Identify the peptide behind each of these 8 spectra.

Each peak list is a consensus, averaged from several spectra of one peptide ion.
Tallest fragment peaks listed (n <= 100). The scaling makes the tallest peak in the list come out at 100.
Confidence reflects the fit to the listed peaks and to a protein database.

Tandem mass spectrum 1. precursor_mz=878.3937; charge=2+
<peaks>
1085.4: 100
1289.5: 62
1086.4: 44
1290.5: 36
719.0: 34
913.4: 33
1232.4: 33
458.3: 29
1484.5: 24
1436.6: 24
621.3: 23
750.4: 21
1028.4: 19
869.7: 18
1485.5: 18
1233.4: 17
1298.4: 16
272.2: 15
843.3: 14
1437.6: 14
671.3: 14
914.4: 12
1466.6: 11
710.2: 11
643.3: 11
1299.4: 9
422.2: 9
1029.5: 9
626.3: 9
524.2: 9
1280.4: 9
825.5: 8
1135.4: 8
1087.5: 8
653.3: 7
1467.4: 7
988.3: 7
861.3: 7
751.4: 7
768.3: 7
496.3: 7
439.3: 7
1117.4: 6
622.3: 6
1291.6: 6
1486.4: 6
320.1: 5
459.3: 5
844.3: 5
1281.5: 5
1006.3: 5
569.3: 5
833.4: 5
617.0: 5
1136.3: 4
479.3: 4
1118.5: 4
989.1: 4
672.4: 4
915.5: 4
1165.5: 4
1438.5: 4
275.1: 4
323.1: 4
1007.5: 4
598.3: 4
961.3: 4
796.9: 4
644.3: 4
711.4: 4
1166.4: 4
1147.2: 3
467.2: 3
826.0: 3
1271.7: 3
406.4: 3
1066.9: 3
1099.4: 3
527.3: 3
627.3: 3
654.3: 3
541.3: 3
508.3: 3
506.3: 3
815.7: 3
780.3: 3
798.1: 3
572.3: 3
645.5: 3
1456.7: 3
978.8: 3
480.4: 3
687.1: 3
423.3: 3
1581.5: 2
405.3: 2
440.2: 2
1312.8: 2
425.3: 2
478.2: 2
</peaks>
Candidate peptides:
1. YGVFGFGDYEYWPR	99%
Fragment matches: 272.2 -> y2, 320.1 -> b3, 458.3 -> y3, 459.3 -> y3 isotope, 467.2 -> b4, 496.3 -> a5, 506.3 -> b5-H2O, 524.2 -> b5, 621.3 -> y4, 622.3 -> y4 isotope, 643.3 -> a6, 653.3 -> b6-H2O, 671.3 -> b6, 672.4 -> b6 isotope, 710.2 -> b7-H2O, 719.0 -> y11²⁺, 750.4 -> y5, 751.4 -> y5 isotope, 768.3 -> y12²⁺, 796.9 -> y13²⁺, 843.3 -> b8, 844.3 -> b8 isotope, 913.4 -> y6, 914.4 -> y6 isotope, 988.3 -> b9-H2O, 1006.3 -> b9, 1028.4 -> y7, 1029.5 -> y7 isotope, 1085.4 -> y8, 1086.4 -> y8 isotope, 1117.4 -> b10-H2O, 1118.5 -> b10-H2O isotope, 1135.4 -> b10, 1136.3 -> b10 isotope, 1232.4 -> y9, 1233.4 -> y9 isotope, 1280.4 -> b11-H2O, 1281.5 -> b11-H2O isotope, 1289.5 -> y10, 1290.5 -> y10 isotope, 1298.4 -> b11, 1299.4 -> b11 isotope, 1436.6 -> y11, 1437.6 -> y11 isotope, 1466.6 -> b12-H2O, 1467.4 -> b12-H2O isotope, 1484.5 -> b12, 1485.5 -> b12 isotope

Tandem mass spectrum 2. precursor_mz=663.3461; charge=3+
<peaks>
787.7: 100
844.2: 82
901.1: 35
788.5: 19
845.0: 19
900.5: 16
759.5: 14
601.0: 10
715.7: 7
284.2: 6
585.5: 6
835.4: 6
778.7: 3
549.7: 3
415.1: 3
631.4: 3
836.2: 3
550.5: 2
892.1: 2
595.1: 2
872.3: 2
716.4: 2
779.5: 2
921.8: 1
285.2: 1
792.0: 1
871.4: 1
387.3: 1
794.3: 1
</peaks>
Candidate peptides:
1. STIIGSFLANLHESQGWK	90%
Fragment matches: 284.2 -> b3-H2O, 415.1 -> b4, 549.7 -> y9²⁺, 585.5 -> y10²⁺, 601.0 -> y16³⁺, 715.7 -> y12²⁺, 787.7 -> y14²⁺, 844.2 -> y15²⁺, 900.5 -> y16²⁺

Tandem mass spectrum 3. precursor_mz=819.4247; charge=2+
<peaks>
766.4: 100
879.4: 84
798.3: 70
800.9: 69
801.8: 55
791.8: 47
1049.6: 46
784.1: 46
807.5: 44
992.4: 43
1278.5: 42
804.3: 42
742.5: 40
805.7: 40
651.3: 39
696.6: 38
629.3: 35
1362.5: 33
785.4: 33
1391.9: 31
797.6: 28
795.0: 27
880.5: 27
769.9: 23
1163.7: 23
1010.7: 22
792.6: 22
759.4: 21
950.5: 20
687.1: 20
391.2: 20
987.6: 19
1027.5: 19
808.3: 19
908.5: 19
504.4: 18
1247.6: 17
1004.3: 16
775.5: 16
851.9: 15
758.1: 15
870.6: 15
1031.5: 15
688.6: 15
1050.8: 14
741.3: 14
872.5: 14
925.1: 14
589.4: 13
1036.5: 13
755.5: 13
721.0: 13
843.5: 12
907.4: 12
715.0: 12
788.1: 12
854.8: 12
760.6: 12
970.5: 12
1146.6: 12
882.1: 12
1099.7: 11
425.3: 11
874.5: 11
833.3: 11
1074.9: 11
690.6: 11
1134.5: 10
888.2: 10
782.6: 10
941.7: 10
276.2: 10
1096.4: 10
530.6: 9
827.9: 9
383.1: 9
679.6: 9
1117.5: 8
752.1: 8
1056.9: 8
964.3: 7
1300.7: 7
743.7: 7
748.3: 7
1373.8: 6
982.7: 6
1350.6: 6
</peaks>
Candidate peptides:
1. VFIDNGLLDFLDEK	99%
Fragment matches: 276.2 -> y2, 391.2 -> y3, 504.4 -> y4, 589.4 -> b5, 629.3 -> b6-NH3, 651.3 -> y5, 696.6 -> y12²⁺, 741.3 -> b7-H2O, 748.3 -> y6-H2O, 759.4 -> b7, 760.6 -> b7 isotope, 766.4 -> y6, 769.9 -> y13²⁺, 872.5 -> b8, 879.4 -> y7, 880.5 -> y7 isotope, 970.5 -> b9-NH3, 987.6 -> b9, 992.4 -> y8, 1031.5 -> y9-H2O, 1049.6 -> y9, 1117.5 -> b10-NH3, 1134.5 -> b10, 1163.7 -> y10, 1247.6 -> b11, 1278.5 -> y11, 1362.5 -> b12, 1373.8 -> y12-H2O, 1391.9 -> y12

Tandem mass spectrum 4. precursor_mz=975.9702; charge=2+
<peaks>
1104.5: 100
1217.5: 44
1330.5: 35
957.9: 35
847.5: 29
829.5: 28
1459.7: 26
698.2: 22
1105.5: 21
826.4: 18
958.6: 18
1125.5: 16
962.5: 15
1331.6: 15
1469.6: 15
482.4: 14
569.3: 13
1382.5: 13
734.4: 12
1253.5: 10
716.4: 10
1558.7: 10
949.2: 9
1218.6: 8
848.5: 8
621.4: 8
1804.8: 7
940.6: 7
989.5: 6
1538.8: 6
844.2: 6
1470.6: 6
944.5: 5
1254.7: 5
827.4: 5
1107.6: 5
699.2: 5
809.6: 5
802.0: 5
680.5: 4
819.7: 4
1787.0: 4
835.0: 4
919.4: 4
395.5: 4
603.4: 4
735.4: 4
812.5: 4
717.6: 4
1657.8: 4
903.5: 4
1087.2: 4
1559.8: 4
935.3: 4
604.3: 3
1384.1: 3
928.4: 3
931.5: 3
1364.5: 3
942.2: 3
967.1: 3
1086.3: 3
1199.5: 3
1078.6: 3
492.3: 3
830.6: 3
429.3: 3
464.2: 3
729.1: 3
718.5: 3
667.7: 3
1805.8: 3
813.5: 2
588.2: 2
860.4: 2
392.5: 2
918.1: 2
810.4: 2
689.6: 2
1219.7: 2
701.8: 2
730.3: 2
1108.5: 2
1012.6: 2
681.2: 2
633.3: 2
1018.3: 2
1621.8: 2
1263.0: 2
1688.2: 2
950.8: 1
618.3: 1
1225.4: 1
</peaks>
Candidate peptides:
1. YTQVELLDYQESSTFK	99%
Fragment matches: 482.4 -> y4, 492.3 -> b4, 569.3 -> y5, 603.4 -> b5-H2O, 621.4 -> b5, 698.2 -> y6, 699.2 -> y6 isotope, 716.4 -> b6-H2O, 717.6 -> b6-H2O isotope, 734.4 -> b6, 735.4 -> b6 isotope, 826.4 -> y7, 827.4 -> y7 isotope, 829.5 -> b7-H2O, 830.6 -> b7-H2O isotope, 847.5 -> b7, 848.5 -> b7 isotope, 944.5 -> b8-H2O, 962.5 -> b8, 967.1 -> parent-H2O²⁺, 989.5 -> y8, 1104.5 -> y9, 1105.5 -> y9 isotope, 1107.6 -> b9-H2O, 1125.5 -> b9, 1199.5 -> y10-H2O, 1217.5 -> y10, 1218.6 -> y10 isotope, 1253.5 -> b10, 1254.7 -> b10 isotope, 1330.5 -> y11, 1331.6 -> y11 isotope, 1382.5 -> b11, 1459.7 -> y12, 1469.6 -> b12, 1470.6 -> b12 isotope, 1538.8 -> b13-H2O, 1558.7 -> y13, 1559.8 -> y13 isotope, 1657.8 -> b14, 1804.8 -> b15, 1805.8 -> b15 isotope

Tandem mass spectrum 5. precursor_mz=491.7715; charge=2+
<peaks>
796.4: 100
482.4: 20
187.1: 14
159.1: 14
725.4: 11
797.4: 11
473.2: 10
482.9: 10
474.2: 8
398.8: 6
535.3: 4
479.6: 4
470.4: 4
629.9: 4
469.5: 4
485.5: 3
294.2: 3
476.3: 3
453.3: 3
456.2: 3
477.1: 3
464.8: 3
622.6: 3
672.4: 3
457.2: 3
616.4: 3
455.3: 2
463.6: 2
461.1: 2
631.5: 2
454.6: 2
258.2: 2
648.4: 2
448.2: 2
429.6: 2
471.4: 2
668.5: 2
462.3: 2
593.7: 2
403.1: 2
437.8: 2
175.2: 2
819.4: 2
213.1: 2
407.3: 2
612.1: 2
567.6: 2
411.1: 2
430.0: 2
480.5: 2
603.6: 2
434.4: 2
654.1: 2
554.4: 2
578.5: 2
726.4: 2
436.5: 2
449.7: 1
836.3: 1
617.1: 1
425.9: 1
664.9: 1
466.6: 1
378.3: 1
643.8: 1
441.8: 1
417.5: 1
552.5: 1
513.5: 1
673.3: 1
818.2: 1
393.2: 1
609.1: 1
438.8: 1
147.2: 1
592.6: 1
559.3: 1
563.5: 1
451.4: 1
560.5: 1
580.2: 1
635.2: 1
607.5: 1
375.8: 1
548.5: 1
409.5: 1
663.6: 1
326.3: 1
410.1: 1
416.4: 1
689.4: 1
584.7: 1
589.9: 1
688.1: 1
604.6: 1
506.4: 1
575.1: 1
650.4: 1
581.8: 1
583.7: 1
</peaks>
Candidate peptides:
1. SVAGNFLFK	99%
Fragment matches: 159.1 -> a2, 187.1 -> b2, 258.2 -> b3, 294.2 -> y2, 398.8 -> y7²⁺, 482.9 -> parent-H2O²⁺, 672.4 -> b7-NH3, 673.3 -> b7-NH3 isotope, 725.4 -> y6, 726.4 -> y6 isotope, 796.4 -> y7, 797.4 -> y7 isotope

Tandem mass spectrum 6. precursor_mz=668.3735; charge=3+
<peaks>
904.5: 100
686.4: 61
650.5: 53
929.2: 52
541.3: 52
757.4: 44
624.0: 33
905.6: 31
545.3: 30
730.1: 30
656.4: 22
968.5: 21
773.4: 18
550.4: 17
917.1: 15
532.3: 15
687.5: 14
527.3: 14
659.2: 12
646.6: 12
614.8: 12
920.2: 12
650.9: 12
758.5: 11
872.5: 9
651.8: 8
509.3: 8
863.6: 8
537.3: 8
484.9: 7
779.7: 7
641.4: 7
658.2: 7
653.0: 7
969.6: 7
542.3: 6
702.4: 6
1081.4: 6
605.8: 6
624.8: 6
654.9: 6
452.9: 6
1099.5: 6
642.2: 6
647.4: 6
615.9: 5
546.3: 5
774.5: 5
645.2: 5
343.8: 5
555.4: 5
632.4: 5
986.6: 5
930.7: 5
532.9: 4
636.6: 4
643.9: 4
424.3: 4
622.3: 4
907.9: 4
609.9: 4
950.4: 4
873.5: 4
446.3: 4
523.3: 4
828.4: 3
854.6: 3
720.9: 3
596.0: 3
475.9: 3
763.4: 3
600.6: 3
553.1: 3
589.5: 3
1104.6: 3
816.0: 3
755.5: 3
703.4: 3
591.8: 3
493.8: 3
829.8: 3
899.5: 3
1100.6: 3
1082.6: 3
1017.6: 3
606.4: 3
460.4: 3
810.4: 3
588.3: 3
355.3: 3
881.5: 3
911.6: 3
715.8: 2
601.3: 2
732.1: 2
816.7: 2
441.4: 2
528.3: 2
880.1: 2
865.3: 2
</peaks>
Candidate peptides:
1. VASSTVPSVASIFAPESLLK	99%
Fragment matches: 446.3 -> b5, 460.4 -> y4, 527.3 -> b6-H2O, 528.3 -> b6-H2O isotope, 541.3 -> b12-H2O²⁺, 545.3 -> b6, 546.3 -> b6 isotope, 550.4 -> b12²⁺, 614.8 -> b13-H2O²⁺, 624.0 -> b13²⁺, 650.5 -> b14-H2O²⁺, 659.2 -> b14²⁺, 686.4 -> y6, 687.5 -> y6 isotope, 730.1 -> y14²⁺, 757.4 -> y7, 758.5 -> y7 isotope, 828.4 -> b9, 872.5 -> b18²⁺, 899.5 -> b10, 904.5 -> y8, 905.6 -> y8 isotope, 917.1 -> y18²⁺, 920.2 -> b19-H2O²⁺, 929.2 -> b19²⁺, 968.5 -> b11-H2O, 969.6 -> b11-H2O isotope, 986.6 -> b11, 1017.6 -> y9, 1099.5 -> b12, 1100.6 -> b12 isotope, 1104.6 -> y10

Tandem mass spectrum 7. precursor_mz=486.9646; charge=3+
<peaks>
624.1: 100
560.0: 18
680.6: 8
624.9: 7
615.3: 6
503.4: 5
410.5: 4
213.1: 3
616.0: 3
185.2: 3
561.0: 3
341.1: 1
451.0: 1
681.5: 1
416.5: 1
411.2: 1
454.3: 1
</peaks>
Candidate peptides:
1. VLQIAIELFTRR	90%
Fragment matches: 185.2 -> a2, 213.1 -> b2, 454.3 -> b4, 503.4 -> y8²⁺, 560.0 -> y9²⁺, 624.1 -> y10²⁺, 680.6 -> y11²⁺

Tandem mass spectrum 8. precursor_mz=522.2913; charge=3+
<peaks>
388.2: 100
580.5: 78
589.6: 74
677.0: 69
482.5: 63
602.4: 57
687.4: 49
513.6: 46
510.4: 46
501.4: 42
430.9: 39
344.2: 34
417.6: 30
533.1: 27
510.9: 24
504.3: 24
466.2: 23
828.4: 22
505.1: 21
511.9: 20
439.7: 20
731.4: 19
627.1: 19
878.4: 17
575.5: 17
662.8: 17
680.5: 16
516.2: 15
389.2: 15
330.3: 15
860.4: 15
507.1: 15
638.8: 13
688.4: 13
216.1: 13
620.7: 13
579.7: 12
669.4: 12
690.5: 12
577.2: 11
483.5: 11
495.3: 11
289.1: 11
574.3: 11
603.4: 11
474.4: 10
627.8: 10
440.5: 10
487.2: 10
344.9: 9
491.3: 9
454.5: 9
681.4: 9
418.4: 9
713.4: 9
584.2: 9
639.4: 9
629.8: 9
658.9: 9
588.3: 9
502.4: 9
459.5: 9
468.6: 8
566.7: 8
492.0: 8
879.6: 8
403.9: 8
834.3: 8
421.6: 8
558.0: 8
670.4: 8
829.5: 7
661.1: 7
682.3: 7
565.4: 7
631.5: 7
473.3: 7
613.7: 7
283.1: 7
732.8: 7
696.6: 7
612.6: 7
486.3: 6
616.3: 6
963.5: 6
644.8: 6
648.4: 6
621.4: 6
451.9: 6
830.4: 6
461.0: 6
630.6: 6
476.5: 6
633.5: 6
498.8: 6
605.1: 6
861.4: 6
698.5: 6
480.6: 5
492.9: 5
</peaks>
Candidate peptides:
1. VSHHLIFETIVNR	99%
Fragment matches: 289.1 -> y2, 344.2 -> b6²⁺, 388.2 -> y3, 389.2 -> y3 isotope, 417.6 -> b7²⁺, 439.7 -> y7²⁺, 482.5 -> b8²⁺, 501.4 -> y4, 502.4 -> y4 isotope, 574.3 -> b5, 580.5 -> b10-H2O²⁺, 589.6 -> b10²⁺, 602.4 -> y5, 603.4 -> y5 isotope, 621.4 -> y10²⁺, 638.8 -> b11²⁺, 669.4 -> b6-H2O, 687.4 -> b6, 688.4 -> b6 isotope, 731.4 -> y6, 878.4 -> y7, 879.6 -> y7 isotope, 963.5 -> b8

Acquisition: Sampled organism(s): Schizosaccharomyces pombe. Spectra were acquired by CID fragmentation. Fragments were measured at unit resolution, so match them within 0.5 m/z.